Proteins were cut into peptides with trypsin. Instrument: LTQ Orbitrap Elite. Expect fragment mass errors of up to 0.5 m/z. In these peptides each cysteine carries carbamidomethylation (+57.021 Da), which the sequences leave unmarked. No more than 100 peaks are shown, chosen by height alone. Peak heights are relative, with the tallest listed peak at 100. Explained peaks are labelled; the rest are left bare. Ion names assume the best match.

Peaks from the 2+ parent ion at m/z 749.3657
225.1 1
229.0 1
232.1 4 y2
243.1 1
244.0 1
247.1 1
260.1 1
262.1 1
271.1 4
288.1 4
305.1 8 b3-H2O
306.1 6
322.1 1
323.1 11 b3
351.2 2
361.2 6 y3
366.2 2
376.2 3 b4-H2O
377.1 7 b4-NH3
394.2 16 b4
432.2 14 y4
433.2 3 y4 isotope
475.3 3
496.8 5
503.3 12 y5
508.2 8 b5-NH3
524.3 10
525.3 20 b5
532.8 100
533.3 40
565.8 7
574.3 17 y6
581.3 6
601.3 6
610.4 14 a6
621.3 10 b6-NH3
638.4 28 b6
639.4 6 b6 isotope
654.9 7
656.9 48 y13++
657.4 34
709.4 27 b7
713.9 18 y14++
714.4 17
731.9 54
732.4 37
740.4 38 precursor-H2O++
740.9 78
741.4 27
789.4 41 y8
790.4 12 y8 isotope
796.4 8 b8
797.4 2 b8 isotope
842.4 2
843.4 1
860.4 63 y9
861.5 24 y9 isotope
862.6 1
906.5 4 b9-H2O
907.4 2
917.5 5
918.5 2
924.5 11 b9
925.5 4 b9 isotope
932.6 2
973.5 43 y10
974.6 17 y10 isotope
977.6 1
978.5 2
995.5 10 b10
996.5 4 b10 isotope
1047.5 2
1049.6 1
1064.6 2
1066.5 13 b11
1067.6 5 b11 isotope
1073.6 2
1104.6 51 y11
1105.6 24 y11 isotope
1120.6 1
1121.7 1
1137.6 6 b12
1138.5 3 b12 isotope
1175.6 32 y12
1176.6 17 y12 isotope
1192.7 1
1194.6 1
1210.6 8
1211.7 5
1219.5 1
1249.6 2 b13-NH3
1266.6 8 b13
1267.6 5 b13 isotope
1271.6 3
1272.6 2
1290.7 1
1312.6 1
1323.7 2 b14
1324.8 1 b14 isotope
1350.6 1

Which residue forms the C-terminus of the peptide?
Arginine, symbol R.

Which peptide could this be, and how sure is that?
{"ANHAMIASQAAAEGR": "99%"}

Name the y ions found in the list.
y2, y3, y4, y5, y6, y8, y9, y10, y11, y12, y13 and y14.

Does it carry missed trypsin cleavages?
There are none.

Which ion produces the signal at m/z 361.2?
m/z: 361.2 | Ion: y3 | Description: the last 3 residues (EGR), charge 1+

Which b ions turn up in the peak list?
b3, b4, b5, b6, b7, b8, b9, b10, b11, b12, b13 and b14.